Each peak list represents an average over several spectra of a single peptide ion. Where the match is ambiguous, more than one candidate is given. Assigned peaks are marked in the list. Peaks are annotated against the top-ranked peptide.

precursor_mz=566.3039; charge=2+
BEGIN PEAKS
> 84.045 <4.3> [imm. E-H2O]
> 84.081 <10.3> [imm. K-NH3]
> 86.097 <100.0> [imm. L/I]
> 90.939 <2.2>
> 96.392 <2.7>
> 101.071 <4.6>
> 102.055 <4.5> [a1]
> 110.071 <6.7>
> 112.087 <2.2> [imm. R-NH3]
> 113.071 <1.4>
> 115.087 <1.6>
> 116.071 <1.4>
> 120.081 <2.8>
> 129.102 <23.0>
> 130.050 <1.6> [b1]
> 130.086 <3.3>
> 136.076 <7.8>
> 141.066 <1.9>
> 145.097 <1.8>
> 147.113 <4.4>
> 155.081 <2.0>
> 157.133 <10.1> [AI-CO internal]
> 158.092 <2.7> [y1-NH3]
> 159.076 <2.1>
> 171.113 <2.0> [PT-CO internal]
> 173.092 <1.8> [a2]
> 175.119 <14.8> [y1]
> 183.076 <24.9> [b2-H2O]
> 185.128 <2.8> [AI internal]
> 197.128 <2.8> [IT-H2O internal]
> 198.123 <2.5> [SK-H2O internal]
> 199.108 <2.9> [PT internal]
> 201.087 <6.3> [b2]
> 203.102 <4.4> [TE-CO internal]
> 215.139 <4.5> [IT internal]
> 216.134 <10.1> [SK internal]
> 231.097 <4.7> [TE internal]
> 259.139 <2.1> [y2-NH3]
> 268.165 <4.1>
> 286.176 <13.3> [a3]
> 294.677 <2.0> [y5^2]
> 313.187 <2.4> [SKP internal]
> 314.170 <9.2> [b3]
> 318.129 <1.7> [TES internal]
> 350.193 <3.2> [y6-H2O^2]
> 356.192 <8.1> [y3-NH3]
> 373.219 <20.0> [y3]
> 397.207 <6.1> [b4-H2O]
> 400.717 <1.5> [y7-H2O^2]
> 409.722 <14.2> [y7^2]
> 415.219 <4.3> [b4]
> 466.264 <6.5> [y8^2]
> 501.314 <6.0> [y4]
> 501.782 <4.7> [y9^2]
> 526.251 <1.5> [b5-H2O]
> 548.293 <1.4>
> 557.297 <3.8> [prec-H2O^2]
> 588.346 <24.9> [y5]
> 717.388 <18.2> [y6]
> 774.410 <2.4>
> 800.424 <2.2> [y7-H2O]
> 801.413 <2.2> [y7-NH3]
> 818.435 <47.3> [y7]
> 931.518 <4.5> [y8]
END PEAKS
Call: [+42.0106]-SAITESKPTR [firm, 99%]
Monoisotopic mass: 1130.5932 Da
Explained intensity: 85%
Protein: Putative basic amino acid antiporter YfcC (yfcC, P39263)
Species: Escherichia coli

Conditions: The material is from Escherichia coli. Precursor fragmentation: HCD.